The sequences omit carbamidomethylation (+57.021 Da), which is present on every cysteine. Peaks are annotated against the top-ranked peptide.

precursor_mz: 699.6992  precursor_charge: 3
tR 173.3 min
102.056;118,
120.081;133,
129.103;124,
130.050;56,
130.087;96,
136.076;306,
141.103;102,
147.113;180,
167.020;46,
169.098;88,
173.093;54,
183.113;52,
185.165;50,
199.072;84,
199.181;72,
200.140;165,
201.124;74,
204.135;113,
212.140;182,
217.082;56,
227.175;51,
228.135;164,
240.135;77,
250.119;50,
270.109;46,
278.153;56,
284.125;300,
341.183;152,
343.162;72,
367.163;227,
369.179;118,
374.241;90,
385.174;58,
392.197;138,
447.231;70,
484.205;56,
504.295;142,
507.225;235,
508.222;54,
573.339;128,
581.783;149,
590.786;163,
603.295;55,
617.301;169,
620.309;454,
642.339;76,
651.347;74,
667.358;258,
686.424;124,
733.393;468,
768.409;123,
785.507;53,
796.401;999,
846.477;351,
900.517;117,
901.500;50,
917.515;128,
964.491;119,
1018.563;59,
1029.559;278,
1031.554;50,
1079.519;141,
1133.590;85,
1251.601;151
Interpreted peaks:
ion	m/z
Imm-E	102.056
y1-H2O	129.103
y1-NH3	130.087
Imm-Y	136.076
int. PA-CO	141.103
y1	147.113
int. PA	169.098
int. TA	173.093
int. DT-H2O	199.072
int. LL-CO	199.181
int. DT	217.082
int. LL	227.175
y2	278.153
int. PAD	284.125
int. LDN	343.162
int. PADT	385.174
y3	392.197
b7^2	447.231
b4	504.295
y4	507.225
b10-H2O^2	581.783
b10^2	590.786
b11-H2O^2	617.301
y5	620.309
y12-H2O^2	642.339
y12^2	651.347
b5	667.358
y6	733.393
a6	768.409
b6	796.401
y7	846.477
y8	917.515
b8	964.491
y9	1018.563
b9	1079.519
y10	1133.590
b11	1251.601
Suggested sequence: RLYAYEPADTALLLDNMK
Match confidence: 0.99
Theoretical neutral mass: 2096.0612 Da
Error: +6.9 ppm
Taxon: Homo sapiens
Neutral mass: 2096.076 Da

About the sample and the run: Derived from Homo sapiens. The sample: material: colorectal tissue, microdissected cells (FFPE); clinical group: normal mucosa. Fragmentation mode: HCD.